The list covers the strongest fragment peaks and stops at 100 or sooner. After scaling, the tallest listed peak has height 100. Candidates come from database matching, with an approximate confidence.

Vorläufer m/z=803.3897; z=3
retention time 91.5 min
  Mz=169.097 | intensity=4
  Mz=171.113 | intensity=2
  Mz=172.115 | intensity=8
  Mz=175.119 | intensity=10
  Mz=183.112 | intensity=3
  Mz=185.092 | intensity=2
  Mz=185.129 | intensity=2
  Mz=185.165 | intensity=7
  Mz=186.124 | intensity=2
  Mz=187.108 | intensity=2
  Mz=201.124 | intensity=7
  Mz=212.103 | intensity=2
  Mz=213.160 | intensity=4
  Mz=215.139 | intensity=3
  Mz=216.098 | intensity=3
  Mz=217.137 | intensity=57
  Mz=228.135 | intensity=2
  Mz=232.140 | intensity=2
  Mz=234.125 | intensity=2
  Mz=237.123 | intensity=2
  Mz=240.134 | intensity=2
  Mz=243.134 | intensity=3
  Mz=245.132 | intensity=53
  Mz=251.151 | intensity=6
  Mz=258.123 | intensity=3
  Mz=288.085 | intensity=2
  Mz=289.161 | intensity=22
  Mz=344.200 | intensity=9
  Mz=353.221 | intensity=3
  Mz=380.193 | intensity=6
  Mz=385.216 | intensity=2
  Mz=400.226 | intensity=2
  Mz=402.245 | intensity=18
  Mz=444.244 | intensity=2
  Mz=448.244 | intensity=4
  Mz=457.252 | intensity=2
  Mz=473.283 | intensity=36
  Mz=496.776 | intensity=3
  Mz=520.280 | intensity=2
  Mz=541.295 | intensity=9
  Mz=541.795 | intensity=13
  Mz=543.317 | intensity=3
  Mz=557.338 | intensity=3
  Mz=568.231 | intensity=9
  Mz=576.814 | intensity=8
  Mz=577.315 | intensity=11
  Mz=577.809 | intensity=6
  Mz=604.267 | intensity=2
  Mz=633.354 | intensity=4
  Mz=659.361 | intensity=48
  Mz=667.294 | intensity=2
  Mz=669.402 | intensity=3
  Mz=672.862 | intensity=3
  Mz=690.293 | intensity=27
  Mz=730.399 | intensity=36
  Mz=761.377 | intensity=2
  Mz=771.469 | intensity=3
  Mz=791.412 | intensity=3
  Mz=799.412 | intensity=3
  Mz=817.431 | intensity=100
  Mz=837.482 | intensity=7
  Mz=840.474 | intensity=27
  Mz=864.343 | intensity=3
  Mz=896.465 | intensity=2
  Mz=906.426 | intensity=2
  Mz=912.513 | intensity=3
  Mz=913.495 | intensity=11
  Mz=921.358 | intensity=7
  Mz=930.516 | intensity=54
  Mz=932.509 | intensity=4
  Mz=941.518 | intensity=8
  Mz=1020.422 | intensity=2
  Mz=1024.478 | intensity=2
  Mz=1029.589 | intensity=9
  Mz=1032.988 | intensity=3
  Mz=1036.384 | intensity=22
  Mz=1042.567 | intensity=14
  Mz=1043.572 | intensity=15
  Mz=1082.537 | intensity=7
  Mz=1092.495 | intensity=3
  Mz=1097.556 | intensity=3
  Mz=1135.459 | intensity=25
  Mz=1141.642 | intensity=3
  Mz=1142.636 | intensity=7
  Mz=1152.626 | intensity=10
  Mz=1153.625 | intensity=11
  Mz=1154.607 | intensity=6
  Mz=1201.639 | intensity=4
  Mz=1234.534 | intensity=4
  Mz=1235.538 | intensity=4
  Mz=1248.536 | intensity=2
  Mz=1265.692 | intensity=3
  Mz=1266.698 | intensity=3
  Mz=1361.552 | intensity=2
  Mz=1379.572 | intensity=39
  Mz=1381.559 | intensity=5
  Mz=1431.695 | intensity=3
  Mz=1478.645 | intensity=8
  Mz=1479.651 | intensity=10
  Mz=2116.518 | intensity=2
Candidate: MLVN(deam)GKFDADDGDVLSAWALGGR (95%)
Modifications: deamidation on N4; Monoisotopic mass: 2407.1478 Da; Error: -0.2 ppm; Intensity explained: 64%; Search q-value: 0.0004; Stretches of unproven order: M1-L2, N4-F7, D8-A9, G12-D13
Ions assigned:
mz,ion
171.113,internal-LG
175.119,y1
183.112,internal-LS-H2O
185.129,internal-AL
185.165,internal-LV-CO
186.124,internal-GK
201.124,internal-LS
213.160,internal-LV
217.137,a2
228.135,internal-LGG
232.140,y2
245.132,b2
258.123,internal-AW
288.085,internal-DDG
289.161,y3
344.200,b3
385.216,y4-NH3
402.245,y4
457.252,y9-NH3 2+
473.283,y5
604.267,b11 2+
659.361,y6
690.293,b13 2+
730.399,y7
791.412,b7
799.412,y8-H2O
817.431,y8
912.513,y9-H2O
913.495,y9-NH3
930.516,y9
1024.478,y20-NH3 2+
1029.589,y10
1032.988,y20 2+
1092.495,b10
1201.639,y12
1379.572,b13
1431.695,y14
1478.645,b14
1479.651,b14 M+1

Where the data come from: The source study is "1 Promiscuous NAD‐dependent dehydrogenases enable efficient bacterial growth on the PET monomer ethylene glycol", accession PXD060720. The sample was taken from Paracoccus denitrificans SD1. Experimental condition: material: cells. Cleaved with trypsin. Fragmentation was carried out by HCD, with Orbitrap Exploris 480 as the instrument.